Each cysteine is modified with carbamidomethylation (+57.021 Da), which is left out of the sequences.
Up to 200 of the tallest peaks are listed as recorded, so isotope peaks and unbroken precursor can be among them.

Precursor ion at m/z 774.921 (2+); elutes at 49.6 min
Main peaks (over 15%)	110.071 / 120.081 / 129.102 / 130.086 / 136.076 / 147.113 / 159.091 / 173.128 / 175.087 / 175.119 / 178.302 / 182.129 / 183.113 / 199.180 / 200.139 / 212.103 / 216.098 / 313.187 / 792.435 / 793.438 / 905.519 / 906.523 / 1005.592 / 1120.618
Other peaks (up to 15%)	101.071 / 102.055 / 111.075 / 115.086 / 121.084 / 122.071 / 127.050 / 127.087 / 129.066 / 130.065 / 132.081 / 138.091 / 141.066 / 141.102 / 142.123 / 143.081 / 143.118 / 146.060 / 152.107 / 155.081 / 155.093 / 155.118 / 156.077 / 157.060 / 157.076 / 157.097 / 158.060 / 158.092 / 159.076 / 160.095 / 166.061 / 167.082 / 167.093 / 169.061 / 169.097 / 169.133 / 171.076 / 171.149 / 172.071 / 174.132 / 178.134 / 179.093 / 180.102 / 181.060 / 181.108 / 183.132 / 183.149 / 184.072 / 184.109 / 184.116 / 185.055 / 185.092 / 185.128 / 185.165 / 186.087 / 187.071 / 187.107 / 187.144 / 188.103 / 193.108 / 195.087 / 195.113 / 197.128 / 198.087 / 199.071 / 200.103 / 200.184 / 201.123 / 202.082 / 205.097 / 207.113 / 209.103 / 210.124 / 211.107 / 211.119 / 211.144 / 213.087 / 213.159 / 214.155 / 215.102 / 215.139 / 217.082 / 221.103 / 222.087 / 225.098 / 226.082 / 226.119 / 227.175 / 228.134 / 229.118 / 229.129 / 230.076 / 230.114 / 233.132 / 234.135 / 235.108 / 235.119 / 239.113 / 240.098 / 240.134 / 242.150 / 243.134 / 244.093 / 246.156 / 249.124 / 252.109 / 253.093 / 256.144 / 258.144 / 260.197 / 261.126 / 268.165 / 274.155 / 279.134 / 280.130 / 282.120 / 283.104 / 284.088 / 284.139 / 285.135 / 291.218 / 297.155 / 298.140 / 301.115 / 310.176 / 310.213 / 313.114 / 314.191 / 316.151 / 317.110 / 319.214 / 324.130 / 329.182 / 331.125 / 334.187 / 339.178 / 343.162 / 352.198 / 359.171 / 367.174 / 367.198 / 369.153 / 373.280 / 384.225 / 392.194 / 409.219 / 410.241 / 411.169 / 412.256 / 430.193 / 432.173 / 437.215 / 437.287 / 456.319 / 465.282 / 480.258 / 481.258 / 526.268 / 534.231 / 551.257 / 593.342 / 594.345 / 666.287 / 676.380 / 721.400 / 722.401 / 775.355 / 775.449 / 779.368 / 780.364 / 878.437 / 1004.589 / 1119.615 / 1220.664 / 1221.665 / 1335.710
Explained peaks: {"175.119": "y(1) +R", "246.156": "y(2) +A", "409.219": "y(3) +Y", "480.258": "y(4) +A", "593.342": "y(5) +I", "721.400": "y(6) +Q", "792.435": "y(7) +A", "905.519": "y(8) +I", "1004.589": "y(9) +V", "1119.615": "y(10) +D", "1220.664": "y(11) +T", "215.139": "b(2) +LT", "329.182": "b(3) +N", "158.092": "y(1)-17", "229.129": "y(2)-17", "392.194": "y(3)-17", "197.128": "b(2)-18", "187.144": "a(2)", "101.071": "imm Q", "136.076": "imm Y", "481.258": "y(4) 13C", "594.345": "y(5) 13C", "793.438": "y(7) 13C"}
Top candidate: LTNTDVIAQIAYAR
Confidence: 99%
PTMs: none
Formula: C68H113N19O22
Monoisotopic mass: 1547.8308 Da
Bond coverage: 12 of 13
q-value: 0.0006
Taxon: Scylla paramamosain
Neutral mass: 1547.827 Da

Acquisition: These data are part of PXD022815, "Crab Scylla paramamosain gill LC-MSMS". In terms of species, the sample is from Scylla paramamosain. Proteolysis: trypsin. The mass spectrometer used was Orbitrap Fusion Lumos, with HCD as the fragmentation method.